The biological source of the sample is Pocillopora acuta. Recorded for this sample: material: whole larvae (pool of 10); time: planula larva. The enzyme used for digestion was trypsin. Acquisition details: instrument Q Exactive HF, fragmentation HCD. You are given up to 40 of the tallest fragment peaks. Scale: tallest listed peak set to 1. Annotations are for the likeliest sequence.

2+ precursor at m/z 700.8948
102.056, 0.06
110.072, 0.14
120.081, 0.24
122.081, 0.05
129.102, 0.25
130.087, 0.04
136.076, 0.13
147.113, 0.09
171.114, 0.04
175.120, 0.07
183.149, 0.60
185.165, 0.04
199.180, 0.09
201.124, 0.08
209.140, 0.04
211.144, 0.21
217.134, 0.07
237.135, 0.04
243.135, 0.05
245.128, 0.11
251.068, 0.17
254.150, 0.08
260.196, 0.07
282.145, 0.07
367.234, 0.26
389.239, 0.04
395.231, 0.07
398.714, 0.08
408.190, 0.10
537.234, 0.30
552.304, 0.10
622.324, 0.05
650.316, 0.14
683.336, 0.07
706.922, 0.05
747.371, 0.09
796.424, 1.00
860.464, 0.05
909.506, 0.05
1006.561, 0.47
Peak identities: 147.113 [y1], 260.196 [y2], 389.239 [y3], 552.304 [y4], 796.424 [y6], 398.714 [y6^2], 909.506 [y7], 1006.561 [y8], 282.145 [b3], 395.231 [b4], 129.102 [y1-H2O], 130.087 [y1-NH3], 254.150 [a3], 367.234 [a4], 171.114 [internal GL], 183.149 [internal IP-CO], 211.144 [internal IP], 217.134 [internal PF-CO], 243.135 [internal EI], 245.128 [internal PF], 408.190 [internal PFY], 537.234 [internal PFYE], 650.316 [internal PFYEI], 747.371 [internal PIPFYE], 102.056 [immonium E], 120.081 [immonium F], 136.076 [immonium Y]
Call: (-17.03)-QGLIPIPFYEIK
Match confidence: 0.99
Molecular formula: C70H105N13O17
Mass error: -0.1 ppm
Explained intensity: 84%
Bond coverage: 8 of 11
Measured neutral mass: 1399.775 Da
Order taken from the database: Q1-L3, P7-F8